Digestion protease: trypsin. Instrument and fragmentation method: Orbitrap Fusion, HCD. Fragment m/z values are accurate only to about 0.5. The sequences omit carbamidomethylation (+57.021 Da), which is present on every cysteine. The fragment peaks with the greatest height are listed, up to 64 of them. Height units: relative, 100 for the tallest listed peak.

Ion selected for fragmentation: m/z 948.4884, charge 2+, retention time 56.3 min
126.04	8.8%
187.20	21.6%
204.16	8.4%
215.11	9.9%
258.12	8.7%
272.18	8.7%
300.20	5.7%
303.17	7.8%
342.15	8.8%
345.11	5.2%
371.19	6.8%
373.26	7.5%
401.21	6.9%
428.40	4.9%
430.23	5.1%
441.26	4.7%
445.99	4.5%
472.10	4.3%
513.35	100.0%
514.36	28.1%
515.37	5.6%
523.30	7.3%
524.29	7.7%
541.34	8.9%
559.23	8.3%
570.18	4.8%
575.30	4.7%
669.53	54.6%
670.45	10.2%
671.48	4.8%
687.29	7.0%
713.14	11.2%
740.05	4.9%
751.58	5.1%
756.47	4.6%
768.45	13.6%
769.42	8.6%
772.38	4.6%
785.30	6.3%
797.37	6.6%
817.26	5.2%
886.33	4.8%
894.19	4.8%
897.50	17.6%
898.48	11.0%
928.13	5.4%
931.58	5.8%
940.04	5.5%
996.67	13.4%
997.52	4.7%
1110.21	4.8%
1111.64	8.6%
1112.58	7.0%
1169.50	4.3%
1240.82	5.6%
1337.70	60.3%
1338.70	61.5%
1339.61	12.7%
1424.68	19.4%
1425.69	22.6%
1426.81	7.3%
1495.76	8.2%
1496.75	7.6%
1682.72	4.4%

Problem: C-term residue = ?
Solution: R, arginine.

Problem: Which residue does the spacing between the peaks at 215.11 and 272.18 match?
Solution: The two peaks differ by 57.07; this matches glycine (G), residue mass 57.02.

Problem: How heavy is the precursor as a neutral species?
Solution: 1894.962 Da, calculated as (m/z − 1.00728) × 2.

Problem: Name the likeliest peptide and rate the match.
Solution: {"TLGEASPEDVEVGVPIQR": "99%"}

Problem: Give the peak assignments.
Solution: {"513.35": "y4", "1338.70": "y12 isotope", "1337.70": "y12", "669.53": "y6 or y12 2+", "514.36": "y4 isotope", "187.20": "a2", "1424.68": "y13", "897.50": "y8", "768.45": "y7", "996.67": "y9", "713.14": "y13 2+", "898.48": "y8 isotope", "215.11": "b2", "541.34": "b6-H2O", "272.18": "b3", "1111.64": "y10", "769.42": "y7 isotope", "559.23": "b6", "1495.76": "y14", "303.17": "y2", "1496.75": "y14 isotope", "373.26": "a4", "1112.58": "y10 isotope", "401.21": "b4", "785.30": "b8", "751.58": "y7-NH3", "997.52": "y9 isotope", "472.10": "b5"}

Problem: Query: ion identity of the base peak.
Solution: It is y4 at m/z 513.35: the last 4 residues (PIQR), charge 1+.

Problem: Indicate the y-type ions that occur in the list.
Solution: y2, y4, y7, y8, y9, y10, y12, y13 and y14.